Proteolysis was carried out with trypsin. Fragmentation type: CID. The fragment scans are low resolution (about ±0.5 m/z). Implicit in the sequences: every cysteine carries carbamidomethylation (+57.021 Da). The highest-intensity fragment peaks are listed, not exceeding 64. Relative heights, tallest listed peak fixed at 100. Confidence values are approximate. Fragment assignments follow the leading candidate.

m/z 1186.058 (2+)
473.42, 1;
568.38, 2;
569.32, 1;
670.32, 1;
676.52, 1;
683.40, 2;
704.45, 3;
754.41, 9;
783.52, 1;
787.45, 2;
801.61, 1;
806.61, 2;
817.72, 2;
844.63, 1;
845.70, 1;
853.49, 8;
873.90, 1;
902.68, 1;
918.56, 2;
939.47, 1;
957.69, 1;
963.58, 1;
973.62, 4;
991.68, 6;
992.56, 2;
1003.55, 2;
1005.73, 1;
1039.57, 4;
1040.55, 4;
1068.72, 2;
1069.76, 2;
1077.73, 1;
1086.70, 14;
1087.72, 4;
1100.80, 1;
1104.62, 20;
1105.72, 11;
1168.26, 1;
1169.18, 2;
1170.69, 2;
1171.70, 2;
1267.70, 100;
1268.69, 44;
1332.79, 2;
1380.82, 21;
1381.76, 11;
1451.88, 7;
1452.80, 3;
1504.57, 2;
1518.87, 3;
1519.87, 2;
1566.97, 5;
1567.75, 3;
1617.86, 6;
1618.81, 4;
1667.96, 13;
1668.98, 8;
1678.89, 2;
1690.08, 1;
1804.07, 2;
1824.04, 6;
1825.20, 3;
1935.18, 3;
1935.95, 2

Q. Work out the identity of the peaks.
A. 568.38 y4 | 683.40 y5 | 704.45 b7 | 754.41 y6 | 787.45 b8-H2O | 853.49 y7 | 973.62 b10-H2O | 991.68 b10 | 992.56 b10 13C | 1039.57 y8 | 1086.70 b11-H2O | 1087.72 b11-H2O 13C | 1104.62 b11 | 1105.72 b11 13C | 1267.70 y10 | 1268.69 y10 13C | 1332.79 b13 | 1380.82 y11 | 1381.76 y11 13C | 1451.88 y12 | 1452.80 y12 13C | 1518.87 b14 | 1519.87 b14 13C | 1566.97 y13 | 1617.86 b15 | 1618.81 b15 13C | 1667.96 y14 | 1668.98 y14 13C | 1824.04 y16 | 1825.20 y16 13C | 1935.18 b18

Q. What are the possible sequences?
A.
1) TGELFGVTDALPMWVADMDFR	almost certain

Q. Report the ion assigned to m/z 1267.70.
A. The peak at m/z 1267.70 is assigned to y10, which represents the last 10 residues (PMWVADMDFR), charge 1+.

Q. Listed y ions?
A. y4, y5, y6, y7, y8, y10, y11, y12, y13, y14 and y16.

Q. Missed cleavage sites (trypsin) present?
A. None present.